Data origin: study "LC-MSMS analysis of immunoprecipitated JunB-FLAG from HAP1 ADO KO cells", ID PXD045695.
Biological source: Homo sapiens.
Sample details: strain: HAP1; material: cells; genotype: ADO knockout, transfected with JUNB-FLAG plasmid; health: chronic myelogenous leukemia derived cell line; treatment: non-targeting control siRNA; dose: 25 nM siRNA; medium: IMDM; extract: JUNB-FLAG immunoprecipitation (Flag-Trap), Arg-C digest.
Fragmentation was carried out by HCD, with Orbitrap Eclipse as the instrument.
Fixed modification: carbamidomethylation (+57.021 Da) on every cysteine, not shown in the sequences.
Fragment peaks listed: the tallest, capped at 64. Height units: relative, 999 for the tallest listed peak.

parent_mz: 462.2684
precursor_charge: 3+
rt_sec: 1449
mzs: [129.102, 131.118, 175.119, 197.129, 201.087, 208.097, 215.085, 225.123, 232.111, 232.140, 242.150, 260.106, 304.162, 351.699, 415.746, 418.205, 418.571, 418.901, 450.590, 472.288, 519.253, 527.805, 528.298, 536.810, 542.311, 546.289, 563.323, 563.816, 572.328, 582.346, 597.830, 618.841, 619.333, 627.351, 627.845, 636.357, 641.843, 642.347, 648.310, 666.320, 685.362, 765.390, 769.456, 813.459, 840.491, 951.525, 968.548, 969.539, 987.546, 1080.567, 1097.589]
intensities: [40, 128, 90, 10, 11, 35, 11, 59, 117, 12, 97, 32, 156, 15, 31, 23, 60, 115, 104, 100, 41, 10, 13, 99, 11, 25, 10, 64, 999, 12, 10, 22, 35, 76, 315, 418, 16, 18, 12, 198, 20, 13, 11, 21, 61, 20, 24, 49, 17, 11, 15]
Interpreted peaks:
  175.119 y1 +R
  304.162 y2 +E
  546.289 y4 +IE
  351.699 y5++ +R
  415.746 y6++ +K
  472.288 y7++ +I
  536.810 y8++ +E
  572.328 y9++ +A
  636.357 y10++ +Q
  242.150 b2 +LQ
  685.362 y5-NH3
  813.459 y6-NH3
  527.805 y8-H2O++
  528.298 y8-NH3++
  563.323 y9-H2O++
  563.816 y9-NH3++
  627.351 y10-H2O++
  627.845 y10-NH3++
  225.123 b2-NH3
  201.087 internal-AE
Interpretation: LQAEIKRIEER
Confidence: very high
Modified residues: none
Precursor mass error: -0.0 ppm
Matched intensity: 67%
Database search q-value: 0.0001
Protein's organism: Homo sapiens
Neutral mass: 1383.783 Da
Looks chimeric with: CVFTGEGR (2+), giving y2 232.140, b2 260.106, y4 418.205, y5 519.253, y6 666.320, y7 765.390